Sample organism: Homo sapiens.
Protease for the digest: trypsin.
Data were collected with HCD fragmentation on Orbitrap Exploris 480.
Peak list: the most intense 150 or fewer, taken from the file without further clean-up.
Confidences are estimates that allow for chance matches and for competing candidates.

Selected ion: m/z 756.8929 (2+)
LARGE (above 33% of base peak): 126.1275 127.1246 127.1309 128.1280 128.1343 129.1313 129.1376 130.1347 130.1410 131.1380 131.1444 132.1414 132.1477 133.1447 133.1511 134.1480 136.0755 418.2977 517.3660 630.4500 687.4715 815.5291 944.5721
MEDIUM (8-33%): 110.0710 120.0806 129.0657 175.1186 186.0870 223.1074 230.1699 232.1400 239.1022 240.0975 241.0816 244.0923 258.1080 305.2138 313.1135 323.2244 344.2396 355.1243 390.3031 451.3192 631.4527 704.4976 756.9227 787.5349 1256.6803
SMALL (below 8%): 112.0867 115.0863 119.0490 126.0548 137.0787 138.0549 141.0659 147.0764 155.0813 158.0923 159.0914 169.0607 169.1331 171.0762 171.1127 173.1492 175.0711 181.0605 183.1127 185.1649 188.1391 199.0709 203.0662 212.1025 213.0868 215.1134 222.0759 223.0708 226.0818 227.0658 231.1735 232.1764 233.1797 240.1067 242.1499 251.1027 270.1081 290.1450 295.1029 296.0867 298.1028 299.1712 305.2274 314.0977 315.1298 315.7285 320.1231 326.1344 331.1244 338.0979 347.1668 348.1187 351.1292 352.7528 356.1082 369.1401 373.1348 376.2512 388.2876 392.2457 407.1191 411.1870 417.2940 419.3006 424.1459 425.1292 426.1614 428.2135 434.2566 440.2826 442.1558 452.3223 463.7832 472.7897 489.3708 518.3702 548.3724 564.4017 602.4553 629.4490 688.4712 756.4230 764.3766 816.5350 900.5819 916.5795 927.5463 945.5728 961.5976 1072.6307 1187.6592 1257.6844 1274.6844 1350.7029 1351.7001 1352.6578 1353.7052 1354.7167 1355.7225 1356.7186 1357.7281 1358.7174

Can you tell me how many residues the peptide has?
11 residues.

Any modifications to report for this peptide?
Yes. On the peptide: a TMTpro tag on the N-terminus.

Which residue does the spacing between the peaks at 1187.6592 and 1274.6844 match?
The spacing of 87.0252 matches serine (S), whose residue mass is 87.0320.

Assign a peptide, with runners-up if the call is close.
1. (tmtpro)-IVLGQEQDSYG (prob. 99%)

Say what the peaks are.
y2+ = 239.1022, y3+ = 326.1344, b1+ = 418.2977, b2+ = 517.3660, b3+ = 630.4500, b4+ = 687.4715, b5+ = 815.5291, b6+ = 944.5721, b7+ = 1072.6307, b8+ = 1187.6592, b9+ = 1274.6844, b6-NH3+ = 927.5463, b9-H2O+ = 1256.6803, a1+ = 390.3031, a2+ = 489.3708, a3+ = 602.4553, a5+ = 787.5349, a6+ = 916.5795, int. GQ-CO = 158.0923, int. LG = 171.1127, int. DS-CO = 175.0711, int. GQ = 186.0870, int. DS = 203.0662, int. SY-CO = 223.1074, int. QE-H2O = 240.0975, int. QD = 244.0923, int. SY = 251.1027, int. QE = 258.1080, int. LGQ = 299.1712, int. QDS-H2O = 313.1135, int. GQE = 315.1298, int. QDS = 331.1244, int. EQD-H2O = 355.1243, int. EQD = 373.1348, int. LGQE = 428.2135, immonium Y = 136.0755, cleaved tag = 305.2138, tag reporter = 126.1275, tag reporter = 127.1246, tag reporter = 127.1309, tag reporter = 128.1280, tag reporter = 128.1343, tag reporter = 129.1313, tag reporter = 129.1376, tag reporter = 130.1347, tag reporter = 130.1410, tag reporter = 131.1380, tag reporter = 131.1444, tag reporter = 132.1414, tag reporter = 132.1477, tag reporter = 133.1447, tag reporter = 133.1511, tag reporter = 134.1480, immonium Y isotope = 137.0787, y2+ isotope = 240.1067, b1+ isotope = 419.3006, b2+ isotope = 518.3702, b3+ isotope = 631.4527, b4+ isotope = 688.4712, b5+ isotope = 816.5350, b6+ isotope = 945.5728, b9-H2O+ isotope = 1257.6844

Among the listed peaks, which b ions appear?
b1, b2, b3, b4, b5, b6, b7, b8 and b9.